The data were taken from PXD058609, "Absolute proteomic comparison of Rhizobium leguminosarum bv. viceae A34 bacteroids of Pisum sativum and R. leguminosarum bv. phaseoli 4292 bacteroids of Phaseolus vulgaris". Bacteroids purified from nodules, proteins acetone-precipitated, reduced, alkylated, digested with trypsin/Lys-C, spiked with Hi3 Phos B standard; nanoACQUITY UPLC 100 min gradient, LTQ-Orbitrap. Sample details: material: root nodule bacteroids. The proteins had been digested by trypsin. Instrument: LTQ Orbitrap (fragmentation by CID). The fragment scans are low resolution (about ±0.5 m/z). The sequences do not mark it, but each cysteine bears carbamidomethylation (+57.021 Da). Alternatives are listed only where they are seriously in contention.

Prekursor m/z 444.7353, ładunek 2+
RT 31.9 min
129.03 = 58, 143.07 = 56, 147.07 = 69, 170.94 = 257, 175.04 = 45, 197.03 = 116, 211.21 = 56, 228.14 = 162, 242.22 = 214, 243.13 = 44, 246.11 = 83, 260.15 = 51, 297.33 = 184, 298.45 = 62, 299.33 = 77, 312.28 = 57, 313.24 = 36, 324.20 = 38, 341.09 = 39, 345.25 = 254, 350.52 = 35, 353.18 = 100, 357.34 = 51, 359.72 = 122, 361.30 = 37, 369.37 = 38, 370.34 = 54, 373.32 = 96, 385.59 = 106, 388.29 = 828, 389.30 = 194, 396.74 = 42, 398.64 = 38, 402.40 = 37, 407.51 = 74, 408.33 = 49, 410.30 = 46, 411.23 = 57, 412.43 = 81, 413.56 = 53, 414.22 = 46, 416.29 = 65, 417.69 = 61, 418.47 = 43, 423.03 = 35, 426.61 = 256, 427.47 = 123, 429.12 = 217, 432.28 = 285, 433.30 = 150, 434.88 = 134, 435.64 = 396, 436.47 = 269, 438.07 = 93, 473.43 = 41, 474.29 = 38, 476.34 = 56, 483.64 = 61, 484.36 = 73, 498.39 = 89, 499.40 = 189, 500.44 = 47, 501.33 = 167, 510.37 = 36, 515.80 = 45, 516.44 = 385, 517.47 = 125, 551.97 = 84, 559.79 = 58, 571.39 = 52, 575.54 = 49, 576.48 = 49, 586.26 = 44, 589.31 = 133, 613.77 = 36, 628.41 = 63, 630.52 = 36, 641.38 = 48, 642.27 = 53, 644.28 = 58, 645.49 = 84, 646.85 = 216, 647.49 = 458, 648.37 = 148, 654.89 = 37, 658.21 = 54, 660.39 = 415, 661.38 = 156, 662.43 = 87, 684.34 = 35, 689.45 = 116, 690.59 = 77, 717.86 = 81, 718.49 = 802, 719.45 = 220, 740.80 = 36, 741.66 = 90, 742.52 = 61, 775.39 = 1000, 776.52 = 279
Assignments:
147.07: y1
388.29: y4
516.44: y5
647.49: y6
718.49: y7
359.72: y7 2+
775.39: y8
242.22: b3
373.32: b4
501.33: b5
370.34: y4-H2O
484.36: b5-NH3
435.64: prec-H2O 2+
389.30: y4 isotope
517.47: y5 isotope
648.37: y6 isotope
719.45: y7 isotope
776.52: y8 isotope
Leading candidate: IGAMQPGSK
Match probability: 0.99
PTMs: none | Calculated mass: 887.4535 Da | Intensity explained: 44% | Observed mass: 887.456 Da